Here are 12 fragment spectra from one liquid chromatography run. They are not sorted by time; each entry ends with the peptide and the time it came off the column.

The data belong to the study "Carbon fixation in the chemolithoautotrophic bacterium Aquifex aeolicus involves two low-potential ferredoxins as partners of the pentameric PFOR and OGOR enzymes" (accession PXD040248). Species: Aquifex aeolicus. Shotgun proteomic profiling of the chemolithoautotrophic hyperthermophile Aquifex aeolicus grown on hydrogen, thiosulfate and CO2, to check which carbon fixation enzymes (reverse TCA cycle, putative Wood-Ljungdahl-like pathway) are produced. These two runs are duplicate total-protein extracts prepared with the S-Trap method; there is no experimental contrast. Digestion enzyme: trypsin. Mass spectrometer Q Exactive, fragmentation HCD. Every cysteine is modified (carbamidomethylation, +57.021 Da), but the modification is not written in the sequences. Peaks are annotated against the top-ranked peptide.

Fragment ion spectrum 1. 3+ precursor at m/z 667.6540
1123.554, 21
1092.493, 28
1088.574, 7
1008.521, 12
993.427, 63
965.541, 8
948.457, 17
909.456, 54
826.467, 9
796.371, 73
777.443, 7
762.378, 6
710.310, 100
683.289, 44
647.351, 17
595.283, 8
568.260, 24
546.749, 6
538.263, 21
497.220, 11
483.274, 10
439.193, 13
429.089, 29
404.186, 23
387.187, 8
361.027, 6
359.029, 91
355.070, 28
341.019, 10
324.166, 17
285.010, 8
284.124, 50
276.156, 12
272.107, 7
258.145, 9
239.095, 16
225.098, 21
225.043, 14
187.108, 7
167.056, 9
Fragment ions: 276.156 is y(2), 568.260 is y(4), 683.289 is y(5), 796.371 is y(6), 909.456 is y(7), 1008.521 is y(8), 1123.554 is y(9), 225.098 is b(2), 324.166 is b(3), 439.193 is b(4), 538.263 is b(5), 595.283 is b(6), 710.310 is b(7), 404.186 is b(8)^2+, 993.427 is b(10), 497.220 is b(10)^2+, 1092.493 is b(11), 546.749 is b(11)^2+, 258.145 is y(2)-H2O, 387.187 is y(3)-H2O, 948.457 is y(17)-H2O^2+, 284.124 is DPA internal
Top hit: SHVDVGDPADVILDYEEK, 99%
Retention time: 125.5 min

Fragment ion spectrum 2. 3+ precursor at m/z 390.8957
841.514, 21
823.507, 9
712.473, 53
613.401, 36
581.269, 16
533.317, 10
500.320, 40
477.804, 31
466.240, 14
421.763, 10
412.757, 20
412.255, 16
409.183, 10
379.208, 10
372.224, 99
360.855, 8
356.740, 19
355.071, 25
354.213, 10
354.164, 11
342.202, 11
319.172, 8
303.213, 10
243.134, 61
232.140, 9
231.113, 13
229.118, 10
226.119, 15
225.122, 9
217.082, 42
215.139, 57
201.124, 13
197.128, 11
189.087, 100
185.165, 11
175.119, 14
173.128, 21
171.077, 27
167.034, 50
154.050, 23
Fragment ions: 372.224 is y(3), 500.320 is y(4), 613.401 is y(5), 712.473 is y(6), 356.740 is y(6)^2+, 841.514 is y(7), 477.804 is y(8)^2+, 217.082 is b(2), 354.213 is y(3)-H2O, 823.507 is y(7)-H2O, 412.255 is y(7)-H2O^2+, 533.317 is y(9)-H2O^2+, 189.087 is a(2), 201.124 is EV-CO internal, 215.139 is EL-CO internal, 225.122 is EL-H2O internal, 226.119 is PQ internal, 229.118 is EV internal, 243.134 is EL internal, 342.202 is LEV internal
Top hit: SELEVIKPQK, 99%
Retention time: 44.7 min

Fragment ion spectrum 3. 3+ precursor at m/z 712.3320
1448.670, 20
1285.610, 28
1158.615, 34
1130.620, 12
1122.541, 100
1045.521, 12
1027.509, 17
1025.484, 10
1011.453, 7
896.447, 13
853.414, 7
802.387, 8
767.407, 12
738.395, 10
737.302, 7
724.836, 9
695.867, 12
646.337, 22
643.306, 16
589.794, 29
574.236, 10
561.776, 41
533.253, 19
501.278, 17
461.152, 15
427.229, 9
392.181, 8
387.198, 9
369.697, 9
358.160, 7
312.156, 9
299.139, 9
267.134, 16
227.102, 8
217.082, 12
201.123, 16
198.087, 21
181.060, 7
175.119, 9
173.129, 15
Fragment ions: 175.119 is y(1), 767.407 is y(6), 896.447 is y(7), 1025.484 is y(8), 1122.541 is y(9), 561.776 is y(9)^2+, 1285.610 is y(10), 643.306 is y(10)^2+, 1448.670 is y(11), 724.836 is y(11)^2+, 1011.453 is y(16)^2+, 201.123 is b(2), 574.236 is b(5), 312.156 is b(3)-H2O, 173.129 is a(2), 217.082 is SE internal, 227.102 is PE internal, 358.160 is EDI internal, 392.181 is DIY internal, 461.152 is SEED internal
Top hit: ISEEDIYYPEEYDSVKR, 99%
Retention time: 100.1 min

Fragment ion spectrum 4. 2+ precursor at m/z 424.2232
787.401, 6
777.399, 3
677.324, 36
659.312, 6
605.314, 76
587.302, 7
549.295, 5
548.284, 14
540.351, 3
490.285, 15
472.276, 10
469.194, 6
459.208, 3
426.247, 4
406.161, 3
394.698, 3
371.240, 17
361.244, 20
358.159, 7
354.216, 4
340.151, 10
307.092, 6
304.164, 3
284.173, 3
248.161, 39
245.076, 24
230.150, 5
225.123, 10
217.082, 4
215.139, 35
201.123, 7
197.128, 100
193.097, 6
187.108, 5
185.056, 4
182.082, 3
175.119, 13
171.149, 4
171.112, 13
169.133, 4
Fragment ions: 248.161 is y(2), 361.244 is y(3), 490.285 is y(4), 605.314 is y(5), 358.159 is b(3), 230.150 is y(2)-H2O, 472.276 is y(4)-H2O, 587.302 is y(5)-H2O, 225.123 is b(2)-H2O, 340.151 is b(3)-H2O, 469.194 is b(4)-H2O, 215.139 is a(2), 217.082 is DE-CO internal, 245.076 is DE internal, 459.208 is DELT internal
Top hit: EIDELTK, 98%
Retention time: 35.8 min

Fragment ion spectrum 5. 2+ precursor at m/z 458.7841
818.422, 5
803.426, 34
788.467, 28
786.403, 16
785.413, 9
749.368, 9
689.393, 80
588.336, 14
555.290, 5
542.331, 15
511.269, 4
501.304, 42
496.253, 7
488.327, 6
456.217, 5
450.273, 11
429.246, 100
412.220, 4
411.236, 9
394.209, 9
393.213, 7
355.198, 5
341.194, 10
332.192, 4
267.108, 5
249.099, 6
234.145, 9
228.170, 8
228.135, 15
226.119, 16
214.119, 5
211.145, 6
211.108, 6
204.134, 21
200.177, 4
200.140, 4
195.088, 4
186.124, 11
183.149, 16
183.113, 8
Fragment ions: 204.134 is y(2), 332.192 is y(3), 429.246 is y(4), 542.331 is y(5), 689.393 is y(6), 788.467 is y(7), 228.170 is b(2), 488.327 is b(4), 186.124 is y(2)-H2O, 411.236 is y(4)-H2O, 412.220 is y(4)-NH3, 211.145 is b(2)-NH3, 200.177 is a(2), 450.273 is precursor-NH3^2+, 226.119 is PQ internal
Top hit: KVFLPQGK, 99%
Likely also present: TKEHVNVGTIGHVDHGK, charge 4, m/z 457.74; its peaks: 341.194 is y(3), 456.217 is y(4), 496.253 is b(4), 555.290 is y(5), 749.368 is y(7)
Retention time: 28.5 min

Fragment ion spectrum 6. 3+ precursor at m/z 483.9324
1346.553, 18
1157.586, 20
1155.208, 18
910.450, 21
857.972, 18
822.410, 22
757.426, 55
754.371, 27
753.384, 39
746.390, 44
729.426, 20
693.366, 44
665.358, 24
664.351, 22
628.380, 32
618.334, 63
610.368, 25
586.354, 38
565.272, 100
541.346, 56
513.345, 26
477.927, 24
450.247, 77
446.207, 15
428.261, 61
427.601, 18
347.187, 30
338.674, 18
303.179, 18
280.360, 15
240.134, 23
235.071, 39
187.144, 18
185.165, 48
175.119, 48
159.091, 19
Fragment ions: 175.119 is y(1), 303.179 is y(2), 450.247 is y(3), 565.272 is y(4), 693.366 is y(5), 347.187 is y(5)^2+, 822.410 is y(6), 428.261 is b(4), 541.346 is b(5), 628.380 is b(6), 757.426 is b(7), 338.674 is y(5)-NH3^2+, 610.368 is b(6)-H2O, 729.426 is a(7), 477.927 is precursor-H2O^3+
Top hit: RLASLSEKDFQR, 99%
Retention time: 53.8 min

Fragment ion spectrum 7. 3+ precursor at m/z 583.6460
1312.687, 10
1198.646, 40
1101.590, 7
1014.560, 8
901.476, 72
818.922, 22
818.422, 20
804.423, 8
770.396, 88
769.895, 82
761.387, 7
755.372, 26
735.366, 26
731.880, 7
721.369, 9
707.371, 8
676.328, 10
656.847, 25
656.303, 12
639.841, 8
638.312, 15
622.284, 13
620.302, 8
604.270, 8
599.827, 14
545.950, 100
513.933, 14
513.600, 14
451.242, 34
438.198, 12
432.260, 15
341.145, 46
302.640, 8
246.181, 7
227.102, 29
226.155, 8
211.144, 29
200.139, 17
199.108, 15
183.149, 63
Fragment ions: 246.181 is y(2), 432.260 is y(3), 676.328 is y(5), 804.423 is y(6), 901.476 is y(7), 451.242 is y(7)^2+, 1014.560 is y(8), 1101.590 is y(9), 1198.646 is y(10), 599.827 is y(10)^2+, 1312.687 is y(11), 656.847 is y(11)^2+, 721.369 is y(12)^2+, 769.895 is y(13)^2+, 513.600 is y(13)^3+, 818.422 is y(14)^2+, 545.950 is y(14)^3+, 211.144 is b(2), 735.366 is b(7), 761.387 is y(13)-NH3^2+, 183.149 is a(2), 707.371 is a(7), 199.108 is PE-CO internal, 226.155 is PK internal, 227.102 is PE internal, 341.145 is PEN internal, 438.198 is PPEN internal, 622.284 is PPENPS internal, 638.312 is PENPSL internal, 656.303 is PKEDW internal, 755.372 is PKEDWV internal, 513.933 is y(13)^3+ isotope, 770.396 is y(13)^2+ isotope, 818.922 is y(14)^2+ isotope
Top hit: LPPENPSLPKEDWVK, 99%
Retention time: 94.1 min

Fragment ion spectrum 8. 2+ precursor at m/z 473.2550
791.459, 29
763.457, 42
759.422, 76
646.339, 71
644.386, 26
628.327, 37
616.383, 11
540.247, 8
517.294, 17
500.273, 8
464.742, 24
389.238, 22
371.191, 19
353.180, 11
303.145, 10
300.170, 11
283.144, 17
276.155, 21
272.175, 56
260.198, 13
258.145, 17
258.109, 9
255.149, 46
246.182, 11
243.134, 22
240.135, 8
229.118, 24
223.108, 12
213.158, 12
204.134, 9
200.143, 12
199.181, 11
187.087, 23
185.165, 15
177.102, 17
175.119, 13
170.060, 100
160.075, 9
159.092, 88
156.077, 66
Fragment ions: 276.155 is y(2), 389.238 is y(3), 517.294 is y(4), 646.339 is y(5), 759.422 is y(6), 300.170 is b(2), 258.145 is y(2)-H2O, 500.273 is y(4)-NH3, 628.327 is y(5)-H2O, 540.247 is b(4)-NH3, 272.175 is a(2), 464.742 is precursor-NH3^2+, 243.134 is LE internal, 258.109 is EQ internal, 353.180 is LEQ-H2O internal, 371.191 is LEQ internal, 159.092 is W immonium
Top hit: WLEQIEK, 99%
Retention time: 74.8 min

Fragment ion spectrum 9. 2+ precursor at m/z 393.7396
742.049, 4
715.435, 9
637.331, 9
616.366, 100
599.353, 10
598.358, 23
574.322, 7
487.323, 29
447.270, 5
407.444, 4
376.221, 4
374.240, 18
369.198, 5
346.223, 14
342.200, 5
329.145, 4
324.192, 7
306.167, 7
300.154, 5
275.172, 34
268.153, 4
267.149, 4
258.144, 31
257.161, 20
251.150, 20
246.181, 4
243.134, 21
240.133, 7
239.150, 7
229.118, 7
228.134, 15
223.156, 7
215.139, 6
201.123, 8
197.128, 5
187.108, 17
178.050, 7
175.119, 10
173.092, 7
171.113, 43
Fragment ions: 275.172 is y(2), 374.240 is y(3), 487.323 is y(4), 616.366 is y(5), 715.435 is y(6), 171.113 is b(2), 300.154 is b(3), 257.161 is y(2)-H2O, 258.144 is y(2)-NH3, 598.358 is y(5)-H2O, 201.123 is VE-CO internal, 215.139 is EL-CO internal, 228.134 is VQ internal, 229.118 is VE internal, 243.134 is EL internal, 324.192 is VEL-H2O internal, 342.200 is VEL internal
Top hit: AVELVQK, 99%
Retention time: 27.6 min

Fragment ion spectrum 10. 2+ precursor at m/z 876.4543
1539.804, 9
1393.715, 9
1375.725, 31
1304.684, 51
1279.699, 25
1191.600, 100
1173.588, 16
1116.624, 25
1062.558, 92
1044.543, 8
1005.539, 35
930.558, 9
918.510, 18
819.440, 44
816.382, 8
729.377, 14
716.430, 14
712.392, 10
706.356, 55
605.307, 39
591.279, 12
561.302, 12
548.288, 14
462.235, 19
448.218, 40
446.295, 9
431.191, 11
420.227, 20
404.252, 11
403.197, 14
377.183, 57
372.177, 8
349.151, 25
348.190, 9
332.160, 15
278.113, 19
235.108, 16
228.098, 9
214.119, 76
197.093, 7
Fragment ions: 420.227 is y(3), 548.288 is y(5), 605.307 is y(6), 706.356 is y(7), 819.440 is y(8), 918.510 is y(9), 1005.539 is y(10), 1062.558 is y(11), 1191.600 is y(12), 1304.684 is y(13), 1375.725 is y(14), 214.119 is b(2), 377.183 is b(3), 448.218 is b(4), 561.302 is b(5), 403.197 is y(3)-NH3, 1044.543 is y(11)-H2O, 1173.588 is y(12)-H2O, 197.093 is b(2)-NH3, 431.191 is b(4)-NH3, 816.382 is b(8)-H2O, 235.108 is YA internal, 278.113 is NY internal, 348.190 is YAI internal, 349.151 is NYA internal, 462.235 is NYAI internal
Top hit: VNYAIEGSVLTGGACIK, 99%
Likely also present: ASSLNYGETIGNVSVLK, charge 2, m/z 876.46; its peaks: 446.295 is y(4), 716.430 is y(7), 930.558 is y(9), 1116.624 is y(11)
Retention time: 114.4 min

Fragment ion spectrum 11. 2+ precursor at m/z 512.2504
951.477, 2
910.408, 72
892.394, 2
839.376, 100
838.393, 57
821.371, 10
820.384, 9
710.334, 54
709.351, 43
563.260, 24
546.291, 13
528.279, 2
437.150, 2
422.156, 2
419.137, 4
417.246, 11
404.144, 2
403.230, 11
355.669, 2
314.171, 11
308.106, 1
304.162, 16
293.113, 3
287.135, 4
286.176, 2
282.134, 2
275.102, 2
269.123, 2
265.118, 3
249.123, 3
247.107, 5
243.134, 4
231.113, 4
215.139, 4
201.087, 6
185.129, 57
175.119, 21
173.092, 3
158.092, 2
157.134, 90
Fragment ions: 175.119 is y(1), 304.162 is y(2), 403.230 is y(3), 563.260 is y(4), 282.134 is y(4)^2+, 710.334 is y(5), 355.669 is y(5)^2+, 839.376 is y(6), 910.408 is y(7), 185.129 is b(2), 314.171 is b(3), 158.092 is y(1)-NH3, 287.135 is y(2)-NH3, 892.394 is y(7)-H2O, 157.134 is a(2), 286.176 is a(3), 173.092 is AE-CO internal, 201.087 is AE internal, 308.106 is FC internal, 419.137 is EFC-H2O internal, 437.150 is EFC internal
Top hit: IAEFCVER, 99%
Likely also present: ALEYEIER, charge 2, m/z 511.76; its peaks: 417.246 is y(3), 546.291 is y(4), 709.351 is y(5), 838.393 is y(6), 951.477 is y(7)
Retention time: 64.4 min

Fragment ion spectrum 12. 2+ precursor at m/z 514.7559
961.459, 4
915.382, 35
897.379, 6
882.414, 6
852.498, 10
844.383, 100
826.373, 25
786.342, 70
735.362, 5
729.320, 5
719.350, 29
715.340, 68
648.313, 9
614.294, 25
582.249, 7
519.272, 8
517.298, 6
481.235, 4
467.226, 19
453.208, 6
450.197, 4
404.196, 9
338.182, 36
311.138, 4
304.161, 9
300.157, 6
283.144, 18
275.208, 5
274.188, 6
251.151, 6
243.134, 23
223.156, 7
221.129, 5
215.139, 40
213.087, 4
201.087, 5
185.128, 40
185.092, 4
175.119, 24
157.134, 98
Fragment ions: 175.119 is y(1), 304.161 is y(2), 467.226 is y(3), 614.294 is y(4), 715.340 is y(5), 844.383 is y(6), 185.128 is b(2), 450.197 is y(3)-NH3, 826.373 is y(6)-H2O, 157.134 is a(2), 215.139 is LE-CO internal, 243.134 is LE internal, 283.144 is FY-CO internal, 311.138 is FY internal
Top hit: ALETFYER, 99%
Retention time: 71.9 min